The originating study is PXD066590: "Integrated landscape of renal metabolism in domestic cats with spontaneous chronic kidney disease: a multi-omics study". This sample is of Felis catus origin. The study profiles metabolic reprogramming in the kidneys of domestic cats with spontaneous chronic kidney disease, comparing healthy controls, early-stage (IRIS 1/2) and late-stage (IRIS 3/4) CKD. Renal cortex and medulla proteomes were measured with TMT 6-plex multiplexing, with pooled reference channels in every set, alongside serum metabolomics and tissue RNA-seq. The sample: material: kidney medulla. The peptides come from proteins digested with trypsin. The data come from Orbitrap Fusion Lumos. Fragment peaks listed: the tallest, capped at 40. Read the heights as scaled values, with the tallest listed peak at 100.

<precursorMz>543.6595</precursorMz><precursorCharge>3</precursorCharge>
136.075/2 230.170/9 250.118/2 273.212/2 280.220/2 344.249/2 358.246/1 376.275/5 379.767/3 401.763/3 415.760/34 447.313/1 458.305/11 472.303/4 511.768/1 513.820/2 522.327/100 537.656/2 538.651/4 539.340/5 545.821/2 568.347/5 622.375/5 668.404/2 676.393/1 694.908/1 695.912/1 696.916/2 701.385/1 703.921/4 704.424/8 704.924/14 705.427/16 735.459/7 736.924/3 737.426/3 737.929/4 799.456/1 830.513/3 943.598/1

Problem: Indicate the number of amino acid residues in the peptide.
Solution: It has 8 residues.

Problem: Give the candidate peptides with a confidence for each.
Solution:
1. [+229.1629]-K[+229.1629]GADIM[+15.9949]YK[+229.1629], 0.99

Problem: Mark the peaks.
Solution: 376.275 (y1 +K[+229.1629]) | 539.340 (y2 +Y) | 799.456 (y4 +IM[+15.9949]) | 358.246 (b3²⁺ +[+229.1629]-K[+229.1629]GA) | 830.513 (b4 +D) | 415.760 (b4²⁺) | 943.598 (b5 +I) | 472.303 (b5²⁺) | 545.821 (b6²⁺ +M[+15.9949]) | 622.375 (y3-CH4SO) | 735.459 (y4-CH4SO) | 522.327 (parent-CH4SO³⁺) | 537.656 (parent-H2O³⁺) | 136.075 (imm. Y) | 230.170 (intact tag)

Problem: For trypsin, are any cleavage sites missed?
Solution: 1 altogether: after K1.